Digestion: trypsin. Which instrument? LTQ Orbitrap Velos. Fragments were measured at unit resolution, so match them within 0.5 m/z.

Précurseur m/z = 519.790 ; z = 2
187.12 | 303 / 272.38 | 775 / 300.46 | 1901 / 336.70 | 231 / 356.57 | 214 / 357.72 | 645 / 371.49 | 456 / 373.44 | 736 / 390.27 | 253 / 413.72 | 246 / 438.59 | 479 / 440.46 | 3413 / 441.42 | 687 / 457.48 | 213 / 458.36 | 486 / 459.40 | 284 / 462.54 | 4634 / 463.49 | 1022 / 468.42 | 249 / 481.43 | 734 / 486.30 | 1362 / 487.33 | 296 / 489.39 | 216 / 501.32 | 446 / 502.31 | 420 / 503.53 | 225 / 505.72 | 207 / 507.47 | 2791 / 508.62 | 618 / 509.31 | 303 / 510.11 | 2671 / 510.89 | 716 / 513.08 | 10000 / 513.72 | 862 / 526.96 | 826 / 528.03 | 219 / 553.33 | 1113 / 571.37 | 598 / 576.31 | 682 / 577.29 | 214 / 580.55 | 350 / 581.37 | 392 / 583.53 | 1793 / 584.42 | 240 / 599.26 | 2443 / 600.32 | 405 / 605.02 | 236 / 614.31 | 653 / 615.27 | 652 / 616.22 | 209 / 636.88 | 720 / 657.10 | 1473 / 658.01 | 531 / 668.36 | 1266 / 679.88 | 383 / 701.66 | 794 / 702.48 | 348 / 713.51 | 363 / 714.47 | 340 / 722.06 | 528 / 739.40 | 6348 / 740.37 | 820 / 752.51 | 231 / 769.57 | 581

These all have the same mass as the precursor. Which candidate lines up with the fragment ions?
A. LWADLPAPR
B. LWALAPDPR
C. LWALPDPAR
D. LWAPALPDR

Option A: LWADLPAPR.

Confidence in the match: near certain, 99%
Fragment matches:
- y7, 739.40
- y4, 440.46
- b5, 599.26
- b4, 486.30
- y6, 668.36
- y5, 553.33
- y7 isotope, 740.37
- y4 isotope, 441.42
- b5 isotope, 600.32
- b5-H2O, 581.37
- b4 isotope, 487.33